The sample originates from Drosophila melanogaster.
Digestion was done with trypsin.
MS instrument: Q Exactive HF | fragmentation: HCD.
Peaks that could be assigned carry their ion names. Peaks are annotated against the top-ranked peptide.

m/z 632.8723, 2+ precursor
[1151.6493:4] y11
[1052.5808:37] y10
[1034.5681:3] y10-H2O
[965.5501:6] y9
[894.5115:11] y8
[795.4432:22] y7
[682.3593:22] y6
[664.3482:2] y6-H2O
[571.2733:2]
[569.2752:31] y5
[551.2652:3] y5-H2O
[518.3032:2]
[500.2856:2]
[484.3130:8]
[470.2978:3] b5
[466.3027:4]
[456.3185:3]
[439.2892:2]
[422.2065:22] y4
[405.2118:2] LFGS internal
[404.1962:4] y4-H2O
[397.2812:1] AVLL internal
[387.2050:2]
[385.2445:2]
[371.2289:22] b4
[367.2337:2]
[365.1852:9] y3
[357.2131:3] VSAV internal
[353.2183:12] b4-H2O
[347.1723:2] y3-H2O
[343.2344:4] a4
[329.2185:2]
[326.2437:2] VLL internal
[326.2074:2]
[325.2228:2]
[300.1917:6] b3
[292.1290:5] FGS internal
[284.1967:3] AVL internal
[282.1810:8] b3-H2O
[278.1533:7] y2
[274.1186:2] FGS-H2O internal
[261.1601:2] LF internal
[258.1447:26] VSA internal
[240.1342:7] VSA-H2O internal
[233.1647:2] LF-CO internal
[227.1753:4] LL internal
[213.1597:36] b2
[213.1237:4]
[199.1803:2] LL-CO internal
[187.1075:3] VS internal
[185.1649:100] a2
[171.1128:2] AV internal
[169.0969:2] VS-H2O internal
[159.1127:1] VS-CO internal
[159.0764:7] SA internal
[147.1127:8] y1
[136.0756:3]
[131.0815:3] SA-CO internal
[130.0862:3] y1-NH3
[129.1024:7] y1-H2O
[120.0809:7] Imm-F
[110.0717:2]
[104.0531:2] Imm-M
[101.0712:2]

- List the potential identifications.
  IVSAVLLFGSMK
Probability correct: 99%

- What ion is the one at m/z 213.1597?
  m/z 213.1597 represents b2, namely the first 2 residues (IV), charge 1+.

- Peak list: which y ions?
  y1, y2, y3, y4, y5, y6, y7, y8, y9, y10 and y11.

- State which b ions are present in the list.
  b2, b3, b4 and b5.